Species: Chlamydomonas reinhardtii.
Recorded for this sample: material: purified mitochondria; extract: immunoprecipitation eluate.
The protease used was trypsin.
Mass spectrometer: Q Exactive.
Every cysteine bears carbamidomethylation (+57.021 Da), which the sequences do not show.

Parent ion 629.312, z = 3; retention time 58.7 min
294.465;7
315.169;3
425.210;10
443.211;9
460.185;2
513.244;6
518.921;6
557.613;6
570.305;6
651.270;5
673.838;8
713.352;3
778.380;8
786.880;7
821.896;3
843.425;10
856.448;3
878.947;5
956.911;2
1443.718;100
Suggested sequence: EALEPGTAWRDVEAWR, 90%
Elemental formula: C84H124N24O26
Bond coverage: 5 of 15
Taxon: Chlamydomonas reinhardtii
Neutral mass: 1884.914 Da
Residues the ladder does not order: G6-R16
Annotation: y11++ (673.838); y12+ (1443.718); y13++ (786.880); y14++ (843.425); y15++ (878.947); b4+ (443.211); y12-H2O++ (713.352); y13-NH3++ (778.380); b4-H2O+ (425.210); internal PGTAW (513.244)